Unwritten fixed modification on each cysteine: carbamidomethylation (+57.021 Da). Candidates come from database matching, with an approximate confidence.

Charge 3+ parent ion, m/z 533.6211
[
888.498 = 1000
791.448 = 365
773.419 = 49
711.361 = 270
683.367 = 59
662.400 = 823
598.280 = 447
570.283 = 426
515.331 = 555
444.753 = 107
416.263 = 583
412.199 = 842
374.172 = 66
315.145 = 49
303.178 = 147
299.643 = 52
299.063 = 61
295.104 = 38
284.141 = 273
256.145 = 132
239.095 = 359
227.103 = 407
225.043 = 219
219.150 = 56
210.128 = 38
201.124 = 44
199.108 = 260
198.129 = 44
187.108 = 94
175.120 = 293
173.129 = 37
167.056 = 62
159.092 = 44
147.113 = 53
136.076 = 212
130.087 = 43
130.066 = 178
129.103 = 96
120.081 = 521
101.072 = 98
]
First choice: PWQWLPEFVIQR
Estimated probability: 99%
Not ruled out: nothing close
Formula: C79H111N19O17
Monoisotopic mass: 1597.8405 Da
Precursor mass error: +0.6 ppm
Matched intensity: 82%
Backbone bonds with an ion: 10 of 11
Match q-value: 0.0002
Protein: Uncharacterized protein (Tb09.244.2780, Q38CZ3)
Position in protein: 2-13
Species: Trypanosoma brucei
Order taken from the database: P1-W2
Fragment annotation: {"101.072": "Imm-Q", "120.081": "Imm-F", "159.092": "Imm-W", "175.120": "y1", "199.108": "int(PE-CO)", "227.103": "int(PE)", "256.145": "a2", "284.141": "b2", "303.178": "y2", "315.145": "int(WQ)", "374.172": "int(PEF)", "412.199": "b3", "416.263": "y3", "444.753": "y7^2+", "515.331": "y4", "570.283": "a4", "598.280": "b4", "662.400": "y5", "683.367": "a5", "711.361": "b5", "791.448": "y6", "888.498": "y7"}

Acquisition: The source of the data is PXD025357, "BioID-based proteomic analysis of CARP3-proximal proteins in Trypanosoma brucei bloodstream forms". The sample material stems from Trypanosoma brucei. The sample: material: cells; time: bloodstream form. Proteins were proteolysed with trypsin. The instrument in this experiment was Q Exactive. Peaks come from MaxQuant's processed lists, in which most multiply charged fragments are given as 1+.